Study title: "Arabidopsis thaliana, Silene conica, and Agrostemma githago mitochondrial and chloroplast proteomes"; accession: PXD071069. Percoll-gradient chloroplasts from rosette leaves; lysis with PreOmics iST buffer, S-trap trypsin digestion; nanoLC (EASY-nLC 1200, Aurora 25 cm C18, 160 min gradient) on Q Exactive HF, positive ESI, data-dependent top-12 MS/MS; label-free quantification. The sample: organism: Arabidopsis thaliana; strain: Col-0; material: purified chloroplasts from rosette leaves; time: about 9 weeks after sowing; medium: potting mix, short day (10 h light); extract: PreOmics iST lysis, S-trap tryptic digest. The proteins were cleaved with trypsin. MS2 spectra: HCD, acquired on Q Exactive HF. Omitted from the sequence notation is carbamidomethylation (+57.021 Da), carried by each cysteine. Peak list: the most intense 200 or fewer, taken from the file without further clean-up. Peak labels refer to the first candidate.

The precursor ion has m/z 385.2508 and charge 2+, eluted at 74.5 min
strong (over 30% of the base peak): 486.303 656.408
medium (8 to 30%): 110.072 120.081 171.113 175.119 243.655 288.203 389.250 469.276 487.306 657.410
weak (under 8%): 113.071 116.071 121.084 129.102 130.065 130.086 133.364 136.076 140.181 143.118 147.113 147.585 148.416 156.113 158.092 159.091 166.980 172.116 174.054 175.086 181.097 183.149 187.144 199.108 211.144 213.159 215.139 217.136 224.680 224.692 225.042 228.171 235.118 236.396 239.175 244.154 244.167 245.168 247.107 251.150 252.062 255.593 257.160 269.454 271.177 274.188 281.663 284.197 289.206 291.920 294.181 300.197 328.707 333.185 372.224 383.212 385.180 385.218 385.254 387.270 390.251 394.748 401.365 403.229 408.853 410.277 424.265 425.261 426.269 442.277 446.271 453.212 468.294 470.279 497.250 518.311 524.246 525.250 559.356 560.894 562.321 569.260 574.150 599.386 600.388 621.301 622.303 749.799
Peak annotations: y1 = 175.12, y2 = 288.20, y3 = 389.25, y4 = 486.30, y4(2+) = 243.66, y5 = 599.39, y5(2+) = 300.20, y6 = 656.41, y6(2+) = 328.71, b2 = 171.11, b3 = 284.20, y1-NH3 = 158.09, y2-NH3 = 271.18, y3-NH3 = 372.22, y4-H2O = 468.29, y4-NH3 = 469.28, a2 = 143.12, internal PT-H2O = 181.10, internal LP-CO = 183.15, internal TI-CO = 187.14, internal PT = 199.11, internal LP = 211.14, internal TI = 215.14, b2+i = 172.12, y4(2+)+i = 244.15, y2+i = 289.21, y3+i = 390.25, y4-NH3+i = 470.28, y4+i = 487.31, y5+i = 600.39, y6+i = 657.41
Proposed peptide: LGLPTIR (0.99)
Protein: Sulfiredoxin, chloroplastic/mitochondrial (SRX, Q8GY89)
Location: 103-109
Neutral mass: 768.487 Da